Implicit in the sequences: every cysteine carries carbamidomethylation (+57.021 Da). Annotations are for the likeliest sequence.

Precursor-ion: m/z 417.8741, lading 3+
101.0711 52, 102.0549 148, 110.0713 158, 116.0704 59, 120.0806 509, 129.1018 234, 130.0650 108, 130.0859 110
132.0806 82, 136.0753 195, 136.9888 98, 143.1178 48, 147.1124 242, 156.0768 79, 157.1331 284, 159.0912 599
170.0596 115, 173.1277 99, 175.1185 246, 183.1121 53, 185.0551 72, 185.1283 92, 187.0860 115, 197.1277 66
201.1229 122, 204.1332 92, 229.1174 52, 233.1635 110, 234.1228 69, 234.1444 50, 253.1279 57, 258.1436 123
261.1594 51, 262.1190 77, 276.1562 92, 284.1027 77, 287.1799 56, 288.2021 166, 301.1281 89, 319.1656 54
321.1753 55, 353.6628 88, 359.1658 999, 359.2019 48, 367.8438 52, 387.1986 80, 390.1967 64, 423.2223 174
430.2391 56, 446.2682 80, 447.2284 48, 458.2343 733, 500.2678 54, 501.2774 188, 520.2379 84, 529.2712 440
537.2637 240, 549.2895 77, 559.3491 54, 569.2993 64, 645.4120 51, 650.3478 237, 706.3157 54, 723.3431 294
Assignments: 147.1124 y(1); 276.1562 y(2); 423.2223 y(3); 537.2637 y(4); 723.3431 y(5); 447.2284 y(7) 2+; 359.1658 b(3); 458.2343 b(4); 529.2712 b(5); 129.1018 y(1)-H2O; 130.0859 y(1)-NH3; 258.1436 y(2)-H2O; 520.2379 y(4)-NH3; 706.3157 y(5)-NH3; 353.6628 y(5)-NH3 2+; 430.2391 a(4); 501.2774 a(5); 234.1228 int(NF-CO); 262.1190 int(NF); 301.1281 int(WN); 102.0549 imm(E); 120.0806 imm(F); 159.0912 imm(W)
Assignment: RSDVAWNFEK
ID confidence: 0.99
Molecular formula: C56H82N16O17 | Error: -3.1 ppm | Explained intensity: 60% | Protein: Glutathione peroxidase 2 (GPX2, P18283) | Organism: Homo sapiens | Observed mass: 1250.600 Da | Order not shown by the fragments: R1-D3

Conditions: Sample source (organism): Homo sapiens. Recorded for this sample: material: colorectal tissue, microdissected cells (FFPE); clinical group: cancer. The peptides come from proteins digested with trypsin. Fragmentation = HCD.